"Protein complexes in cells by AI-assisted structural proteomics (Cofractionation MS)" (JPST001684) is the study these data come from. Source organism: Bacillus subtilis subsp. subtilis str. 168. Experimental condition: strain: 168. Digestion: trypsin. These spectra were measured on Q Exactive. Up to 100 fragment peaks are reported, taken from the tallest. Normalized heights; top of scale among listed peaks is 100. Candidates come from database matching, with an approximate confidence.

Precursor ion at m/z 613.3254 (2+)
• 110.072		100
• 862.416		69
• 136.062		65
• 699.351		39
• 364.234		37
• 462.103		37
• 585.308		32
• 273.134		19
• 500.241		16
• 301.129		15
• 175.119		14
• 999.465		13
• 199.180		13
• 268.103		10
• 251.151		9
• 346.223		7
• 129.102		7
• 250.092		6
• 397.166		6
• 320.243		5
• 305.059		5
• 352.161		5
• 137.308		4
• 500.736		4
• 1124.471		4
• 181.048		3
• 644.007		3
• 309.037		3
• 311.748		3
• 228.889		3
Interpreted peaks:
immonium H: 110.07
y7: 862.42
y6: 699.35
b3: 364.23
y5: 585.31
HY-28 internal: 273.13
y8^2+: 500.24
HY internal: 301.13
y1: 175.12
y8: 999.47
a2: 199.18
LH internal: 251.15
b3-18: 346.22
Rank 1: LLHYNPNAQR
Assignment confidence: very high
Formula: C54H84N18O15
Precursor mass error: -0.1 ppm
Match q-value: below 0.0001
Protein match: SPbeta prophage-derived uncharacterized protein YopQ (yopQ, O34448)
Species: Bacillus subtilis
Stretches of unproven order: P6-Q9